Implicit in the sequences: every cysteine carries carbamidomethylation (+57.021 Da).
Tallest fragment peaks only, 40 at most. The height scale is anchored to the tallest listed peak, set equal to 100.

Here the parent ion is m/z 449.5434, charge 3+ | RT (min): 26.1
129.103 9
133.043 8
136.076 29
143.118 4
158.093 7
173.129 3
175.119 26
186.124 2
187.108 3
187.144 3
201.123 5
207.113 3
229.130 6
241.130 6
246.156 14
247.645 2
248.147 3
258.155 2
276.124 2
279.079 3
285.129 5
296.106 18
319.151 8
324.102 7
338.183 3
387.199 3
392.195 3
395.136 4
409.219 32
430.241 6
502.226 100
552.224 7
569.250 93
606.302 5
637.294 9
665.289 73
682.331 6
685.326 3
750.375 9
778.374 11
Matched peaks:
175.119  y1
246.156  y2
409.219  y3
569.250  y4
285.129  y4(2+)
682.331  y5
258.155  b2
387.199  b3
502.226  b4
665.289  b5
778.374  b6
158.093  y1-17
229.130  y2-17
392.195  y3-17
552.224  y4-17
241.130  b2-17
637.294  a5
750.375  a6
296.106  internal CY-28
324.102  internal CY
395.136  internal CYA
133.043  Imm-C(cam)
136.076  Imm-Y
Assignment: TREDYICYAR
Match probability: 99%
Theoretical neutral mass: 1345.6085 Da
Intensity explained: 88%
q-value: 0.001
Species: Homo sapiens
Observed mass: 1345.608 Da
Order not shown by the fragments: T1-R2

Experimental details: The sample under study is from Homo sapiens. Conditions of this sample: material: lens fiber cells; extract: urea-insoluble fraction. Digestion protease: trypsin. Recorded with HCD fragmentation (instrument: Q Exactive).